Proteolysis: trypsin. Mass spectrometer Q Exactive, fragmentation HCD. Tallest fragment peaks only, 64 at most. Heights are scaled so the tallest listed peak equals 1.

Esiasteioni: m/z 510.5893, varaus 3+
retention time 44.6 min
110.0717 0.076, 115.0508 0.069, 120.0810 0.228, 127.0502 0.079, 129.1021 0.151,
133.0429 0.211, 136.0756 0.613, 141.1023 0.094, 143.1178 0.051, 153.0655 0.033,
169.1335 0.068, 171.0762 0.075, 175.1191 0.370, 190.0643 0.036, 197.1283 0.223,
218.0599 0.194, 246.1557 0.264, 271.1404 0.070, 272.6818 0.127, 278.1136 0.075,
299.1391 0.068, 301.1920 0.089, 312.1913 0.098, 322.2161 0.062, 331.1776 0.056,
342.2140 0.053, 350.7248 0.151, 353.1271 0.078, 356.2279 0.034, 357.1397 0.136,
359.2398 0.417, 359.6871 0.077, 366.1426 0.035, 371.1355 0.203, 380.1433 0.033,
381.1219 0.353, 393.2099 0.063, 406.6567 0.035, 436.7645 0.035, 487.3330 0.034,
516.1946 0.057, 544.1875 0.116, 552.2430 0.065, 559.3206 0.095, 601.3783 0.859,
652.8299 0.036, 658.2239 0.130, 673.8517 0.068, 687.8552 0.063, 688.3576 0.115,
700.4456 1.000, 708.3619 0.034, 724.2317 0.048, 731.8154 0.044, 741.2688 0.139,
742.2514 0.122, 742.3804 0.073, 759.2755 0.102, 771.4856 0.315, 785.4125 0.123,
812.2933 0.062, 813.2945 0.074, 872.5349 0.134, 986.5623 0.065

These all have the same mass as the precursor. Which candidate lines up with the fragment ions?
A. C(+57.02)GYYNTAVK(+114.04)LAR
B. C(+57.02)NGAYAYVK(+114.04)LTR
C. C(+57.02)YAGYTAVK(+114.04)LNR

Answer: A
Matches among the b and y ions: 16 for A, 1 for B and 1 for C.

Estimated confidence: 0.99
Fragment assignments:
a1 133.0429
Y immonium 136.0756
y1 175.1191
a2 190.0643
b2 218.0599
y2 246.1557
internal-YN 278.1136
y4^2 301.1920
y3-NH3 342.2140
y5^2 350.7248
a3 353.1271
internal-K(+114.04)L 356.2279
y3 359.2398
b3 381.1219
y7^2 436.7645
b4 544.1875
y4 601.3783
b5 658.2239
y5 700.4456
b6-H2O 741.2688
b6-NH3 742.2514
b6 759.2755
y6 771.4856
b7-H2O 812.2933
b7-NH3 813.2945
y7 872.5349
y8 986.5623